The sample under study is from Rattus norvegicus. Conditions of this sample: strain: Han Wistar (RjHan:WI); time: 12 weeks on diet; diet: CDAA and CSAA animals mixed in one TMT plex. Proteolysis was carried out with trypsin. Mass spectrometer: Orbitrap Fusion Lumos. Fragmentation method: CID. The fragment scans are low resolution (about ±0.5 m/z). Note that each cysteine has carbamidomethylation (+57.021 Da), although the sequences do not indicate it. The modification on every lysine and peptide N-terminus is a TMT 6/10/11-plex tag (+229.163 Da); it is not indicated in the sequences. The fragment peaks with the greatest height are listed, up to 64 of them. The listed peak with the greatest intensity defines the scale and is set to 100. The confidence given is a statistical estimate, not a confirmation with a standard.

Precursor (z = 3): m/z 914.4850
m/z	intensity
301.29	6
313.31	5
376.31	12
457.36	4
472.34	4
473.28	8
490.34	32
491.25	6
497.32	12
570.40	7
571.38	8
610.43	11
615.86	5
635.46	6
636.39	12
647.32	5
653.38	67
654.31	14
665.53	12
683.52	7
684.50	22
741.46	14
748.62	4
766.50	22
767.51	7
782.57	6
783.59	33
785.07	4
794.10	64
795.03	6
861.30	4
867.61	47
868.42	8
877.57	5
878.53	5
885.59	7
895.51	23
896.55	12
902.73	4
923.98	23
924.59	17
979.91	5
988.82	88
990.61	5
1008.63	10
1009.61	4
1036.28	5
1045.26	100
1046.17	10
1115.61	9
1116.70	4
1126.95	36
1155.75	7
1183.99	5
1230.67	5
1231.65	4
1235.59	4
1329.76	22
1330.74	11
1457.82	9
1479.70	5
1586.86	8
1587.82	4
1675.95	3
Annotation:
| m/z | ion |
|---|---|
| 376.31 | y1 +K |
| 490.34 | y2 +N |
| 653.38 | y3 +Y |
| 766.50 | y4 +I |
| 895.51 | y5 +E |
| 1008.63 | y6 +L |
| 1155.75 | y7 +F |
| 301.29 | b1 +A |
| 497.32 | b3 +PV |
| 610.43 | b4 +I |
| 741.46 | b5 +M |
| 885.59 | b7 +GS |
| 1115.61 | b9 +TE |
| 1230.67 | b10 +D |
| 615.86 | b10^2 |
| 1329.76 | b11 +V |
| 665.53 | b11^2 |
| 1457.82 | b12 +Q |
| 1586.86 | b13 +E |
| 794.10 | b13^2 |
| 867.61 | b14^2 +F |
| 923.98 | b15^2 +L |
| 988.82 | b16^2 +E |
| 1045.26 | b17^2 +I |
| 1126.95 | b18^2 +Y |
| 472.34 | y2-18 |
| 473.28 | y2-17 |
| 635.46 | y3-18 |
| 636.39 | y3-17 |
| 877.57 | y5-18 |
| 990.61 | y6-18 |
| 785.07 | b13-18^2 |
| 1036.28 | b17-18^2 |
| 491.25 | y2 isotope |
| 654.31 | y3 isotope |
| 767.51 | y4 isotope |
| 896.55 | y5 isotope |
| 1009.61 | y6 isotope |
| 1116.70 | b9 isotope |
| 1231.65 | b10 isotope |
| 1330.74 | b11 isotope |
| 1587.82 | b13 isotope |
Likeliest peptide: APVIMGSTEDVQEFLEIYNK (99%)
PTMs: only the fixed ones
Mass error: -2.5 ppm
Matched intensity: 81%
Source protein: Fructose-1,6-bisphosphatase 1 (Fbp1, P19112)
Position in protein: 315-334
Measured neutral mass: 2740.433 Da